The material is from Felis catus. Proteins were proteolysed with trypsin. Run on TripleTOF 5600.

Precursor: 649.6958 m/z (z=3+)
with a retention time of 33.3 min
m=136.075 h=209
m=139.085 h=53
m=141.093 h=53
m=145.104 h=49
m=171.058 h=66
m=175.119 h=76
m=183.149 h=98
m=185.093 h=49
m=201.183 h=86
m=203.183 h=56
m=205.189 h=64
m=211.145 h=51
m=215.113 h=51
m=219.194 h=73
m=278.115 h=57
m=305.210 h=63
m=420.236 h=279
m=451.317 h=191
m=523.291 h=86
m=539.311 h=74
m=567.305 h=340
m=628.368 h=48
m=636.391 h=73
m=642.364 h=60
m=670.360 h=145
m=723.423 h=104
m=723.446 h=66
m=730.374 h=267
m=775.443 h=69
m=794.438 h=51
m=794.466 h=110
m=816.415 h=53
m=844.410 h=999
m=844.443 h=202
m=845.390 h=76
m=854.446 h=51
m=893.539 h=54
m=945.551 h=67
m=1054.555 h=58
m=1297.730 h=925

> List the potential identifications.
(itraq8)-DFYNPLVASGQK(itraq8)
How sure: secure

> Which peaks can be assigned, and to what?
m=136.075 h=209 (immonium Y)
m=139.085 h=53 (?)
m=141.093 h=53 (?)
m=145.104 h=49 (?)
m=171.058 h=66 (?)
m=175.119 h=76 (?)
m=183.149 h=98 (internal-PL-CO)
m=185.093 h=49 (?)
m=201.183 h=86 (?)
m=203.183 h=56 (?)
m=205.189 h=64 (?)
m=211.145 h=51 (internal-PL)
m=215.113 h=51 (?)
m=219.194 h=73 (?)
m=278.115 h=57 (internal-YN)
m=305.210 h=63 (tag ion)
m=420.236 h=279 (b_1)
m=451.317 h=191 (y_1)
m=523.291 h=86 (?)
m=539.311 h=74 (a_2)
m=567.305 h=340 (b_2)
m=628.368 h=48 (?)
m=636.391 h=73 (y_3)
m=642.364 h=60 (?)
m=670.360 h=145 (?)
m=723.423 h=104 (y_4)
m=723.446 h=66 (?)
m=730.374 h=267 (b_3)
m=775.443 h=69 (?)
m=794.438 h=51 (?)
m=794.466 h=110 (y_5)
m=816.415 h=53 (a_4)
m=844.410 h=999 (b_4)
m=844.443 h=202 (?)
m=845.390 h=76 (?)
m=854.446 h=51 (?)
m=893.539 h=54 (y_6)
m=945.551 h=67 (?)
m=1054.555 h=58 (b_6)
m=1297.730 h=925 (?)

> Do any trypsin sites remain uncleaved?
No, none.

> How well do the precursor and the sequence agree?
Since the calculated m/z is 649.6980, the error works out to -3.4 ppm.

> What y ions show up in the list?
y1, y3, y4, y5 and y6.